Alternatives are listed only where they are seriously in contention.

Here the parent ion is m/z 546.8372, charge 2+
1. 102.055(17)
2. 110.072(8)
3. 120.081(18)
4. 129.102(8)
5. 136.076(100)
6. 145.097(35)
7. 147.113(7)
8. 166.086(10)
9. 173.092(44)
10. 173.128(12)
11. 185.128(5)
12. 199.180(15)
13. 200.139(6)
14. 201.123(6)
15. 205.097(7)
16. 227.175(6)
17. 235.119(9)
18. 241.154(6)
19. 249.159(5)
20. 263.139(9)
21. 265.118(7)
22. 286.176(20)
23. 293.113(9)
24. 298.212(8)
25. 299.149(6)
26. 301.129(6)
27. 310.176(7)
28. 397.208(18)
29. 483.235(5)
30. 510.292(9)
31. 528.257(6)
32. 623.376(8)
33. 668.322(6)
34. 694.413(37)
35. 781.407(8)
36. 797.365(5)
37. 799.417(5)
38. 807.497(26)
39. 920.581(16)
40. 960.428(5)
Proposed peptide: TALIALISYK (99%)
Modified residues: none
Molecular formula: C52H89N11O14
Calculated mass: 1091.6590 Da
Mass error: +0.7 ppm
Intensity explained: 70%
Bond coverage: 8 of 9
Organism: Legionella pneumophila
Residues the ladder does not order: T1-A2
What each peak is:
147.113	y1
310.176	y2
397.208	y3
510.292	y4
623.376	y5
694.413	y6
807.497	y7
920.581	y8
173.092	b2
286.176	b3
129.102	y1-H2O
145.097	a2
173.128	internal IS-CO
185.128	internal AL
199.180	internal LI-CO
201.123	internal IS
227.175	internal LI
298.212	internal ALI
136.076	immonium Y

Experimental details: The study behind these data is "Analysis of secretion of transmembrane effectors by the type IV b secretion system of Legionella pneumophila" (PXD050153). The sample was prepared from Legionella pneumophila. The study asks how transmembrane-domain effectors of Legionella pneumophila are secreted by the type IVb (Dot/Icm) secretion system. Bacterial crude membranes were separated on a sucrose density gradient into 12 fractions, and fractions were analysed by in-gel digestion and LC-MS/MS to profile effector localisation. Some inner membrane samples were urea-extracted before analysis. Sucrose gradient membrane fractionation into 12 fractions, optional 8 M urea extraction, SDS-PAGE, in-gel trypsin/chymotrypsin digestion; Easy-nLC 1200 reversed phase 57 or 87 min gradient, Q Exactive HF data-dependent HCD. The peptides result from digestion with trypsin. Precursors were fragmented using HCD.